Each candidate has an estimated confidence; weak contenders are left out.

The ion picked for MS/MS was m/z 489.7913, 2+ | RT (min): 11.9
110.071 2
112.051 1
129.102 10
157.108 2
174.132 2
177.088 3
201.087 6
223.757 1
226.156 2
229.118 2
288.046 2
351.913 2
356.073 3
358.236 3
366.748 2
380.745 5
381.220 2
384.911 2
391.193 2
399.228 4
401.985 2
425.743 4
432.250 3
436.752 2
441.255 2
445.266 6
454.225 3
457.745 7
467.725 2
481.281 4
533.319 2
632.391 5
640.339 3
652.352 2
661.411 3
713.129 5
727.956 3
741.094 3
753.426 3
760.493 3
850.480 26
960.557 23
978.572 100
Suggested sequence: KPLKGHVEA
Reliability: secure
PTMs: none
Mass error: +2.3 ppm
Explained intensity: 64%
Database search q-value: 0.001
From protein: Ras and Rab interactor 2 (RIN2, Q8WYP3)
Location: 601-609
Organism: Homo sapiens
Stretches of unproven order: K4-H6
Assigned peaks: 640.339 -> y(6) | 753.426 -> y(7) | 850.480 -> y(8) | 425.743 -> y(8)^2 | 226.156 -> b(2) | 661.411 -> b(6) | 760.493 -> b(7) | 380.745 -> b(7)^2 | 445.266 -> b(8)^2 | 201.087 -> y(2)-18 | 436.752 -> b(8)-17^2 | 481.281 -> precursor-17^2 | 978.572 -> precursor | 533.319 -> int. PLKGH | 632.391 -> int. PLKGHV | 110.071 -> immonium H

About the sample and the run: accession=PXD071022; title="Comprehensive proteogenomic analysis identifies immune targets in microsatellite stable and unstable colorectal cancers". This one is from Homo sapiens. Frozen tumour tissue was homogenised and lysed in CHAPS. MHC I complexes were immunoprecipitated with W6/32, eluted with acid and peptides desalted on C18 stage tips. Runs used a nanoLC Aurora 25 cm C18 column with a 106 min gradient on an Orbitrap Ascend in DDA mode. Sample details: material: primary tumor tissue (large intestine); clinical group: mucinous adenocarcinoma; extract: HLA class I peptides (W6/32 immunoprecipitation). Protease digestion: not performed. The spectra were recorded on Orbitrap Ascend.